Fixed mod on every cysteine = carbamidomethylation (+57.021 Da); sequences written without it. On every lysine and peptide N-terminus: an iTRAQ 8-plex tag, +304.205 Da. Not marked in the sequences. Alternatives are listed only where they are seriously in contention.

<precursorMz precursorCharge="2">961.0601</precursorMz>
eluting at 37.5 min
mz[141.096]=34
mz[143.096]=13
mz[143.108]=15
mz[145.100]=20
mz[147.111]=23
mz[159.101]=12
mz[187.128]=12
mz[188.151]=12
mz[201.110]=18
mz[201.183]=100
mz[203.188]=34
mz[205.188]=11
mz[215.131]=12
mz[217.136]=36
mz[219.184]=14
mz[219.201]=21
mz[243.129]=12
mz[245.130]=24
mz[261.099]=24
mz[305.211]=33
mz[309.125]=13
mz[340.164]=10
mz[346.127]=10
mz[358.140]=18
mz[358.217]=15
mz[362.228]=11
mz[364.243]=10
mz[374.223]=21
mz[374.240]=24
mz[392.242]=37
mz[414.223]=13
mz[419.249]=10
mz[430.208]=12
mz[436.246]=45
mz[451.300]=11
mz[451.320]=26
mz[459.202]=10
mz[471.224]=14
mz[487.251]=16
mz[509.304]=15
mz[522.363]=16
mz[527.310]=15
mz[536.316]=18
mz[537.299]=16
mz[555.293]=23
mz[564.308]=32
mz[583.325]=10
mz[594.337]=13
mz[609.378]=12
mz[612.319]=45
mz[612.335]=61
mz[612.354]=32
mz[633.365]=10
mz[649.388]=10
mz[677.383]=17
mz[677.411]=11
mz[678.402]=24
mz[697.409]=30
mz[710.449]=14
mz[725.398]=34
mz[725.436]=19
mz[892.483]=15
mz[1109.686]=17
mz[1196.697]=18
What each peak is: a1 at 364.243, b1 at 392.242, y1 at 451.320, y2 at 522.363, a2 at 527.310, b2-H2O at 537.299, y3 at 609.378, b3 at 612.335, y4 at 710.449, y8 at 1196.697
Suggested sequence: SYGIPFIETSAK, high
Modifications: only the fixed ones
Calculated monoisotopic mass: 1920.0818 Da
Precursor mass error: +12.4 ppm
Backbone bonds with an ion: 7 of 11
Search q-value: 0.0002

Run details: Species of origin: Rattus norvegicus. Recorded for this sample: strain: Sprague-Dawley; material: whole brain tissue; time: 24 h after surgery; mixed groups: cecal ligation and puncture sepsis and sham surgery. Proteins were proteolysed with trypsin. The measurements were made on TripleTOF 5600.